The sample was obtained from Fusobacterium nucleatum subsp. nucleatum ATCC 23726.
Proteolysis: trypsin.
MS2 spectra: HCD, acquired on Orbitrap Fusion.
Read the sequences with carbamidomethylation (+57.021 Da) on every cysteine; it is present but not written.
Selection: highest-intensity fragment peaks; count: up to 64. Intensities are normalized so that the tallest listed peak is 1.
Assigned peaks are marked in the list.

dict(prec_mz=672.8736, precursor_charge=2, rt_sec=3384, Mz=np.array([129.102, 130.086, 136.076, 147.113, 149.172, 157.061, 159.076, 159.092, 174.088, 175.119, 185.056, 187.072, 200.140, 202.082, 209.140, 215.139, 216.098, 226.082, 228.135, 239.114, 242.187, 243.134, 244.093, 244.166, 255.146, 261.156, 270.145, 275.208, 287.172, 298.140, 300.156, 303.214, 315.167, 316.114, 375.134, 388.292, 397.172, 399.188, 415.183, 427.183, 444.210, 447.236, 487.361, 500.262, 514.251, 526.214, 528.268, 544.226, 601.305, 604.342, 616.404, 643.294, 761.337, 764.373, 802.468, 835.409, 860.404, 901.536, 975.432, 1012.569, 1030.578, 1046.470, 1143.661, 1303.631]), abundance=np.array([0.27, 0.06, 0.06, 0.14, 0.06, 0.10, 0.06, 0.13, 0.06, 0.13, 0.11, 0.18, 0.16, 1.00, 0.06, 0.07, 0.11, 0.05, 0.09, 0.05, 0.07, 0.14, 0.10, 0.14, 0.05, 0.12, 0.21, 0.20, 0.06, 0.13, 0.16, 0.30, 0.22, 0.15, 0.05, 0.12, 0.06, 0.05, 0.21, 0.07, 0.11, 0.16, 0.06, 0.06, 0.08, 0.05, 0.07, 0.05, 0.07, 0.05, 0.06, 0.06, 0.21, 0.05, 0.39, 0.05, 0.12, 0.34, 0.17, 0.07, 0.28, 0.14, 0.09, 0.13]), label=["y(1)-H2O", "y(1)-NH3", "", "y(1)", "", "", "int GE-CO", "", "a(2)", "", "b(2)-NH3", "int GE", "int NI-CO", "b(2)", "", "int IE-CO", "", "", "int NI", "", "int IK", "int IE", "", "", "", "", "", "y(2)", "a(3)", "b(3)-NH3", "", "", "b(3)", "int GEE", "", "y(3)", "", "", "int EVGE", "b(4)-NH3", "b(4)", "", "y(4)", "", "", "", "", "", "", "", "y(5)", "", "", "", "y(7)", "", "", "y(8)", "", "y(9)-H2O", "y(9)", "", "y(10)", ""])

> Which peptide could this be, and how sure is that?
#1 SNIEVGEEVIKK - secure
Apparently also in the isolation window: NEMVTHPLEEACSVDKR/3 at m/z 672.32, with 175.119 y(1), 244.093 b(2), 303.214 y(2), 375.134 b(3), 604.342 y(5), 764.373 y(6), 835.409 y(7), 1303.631 y(11)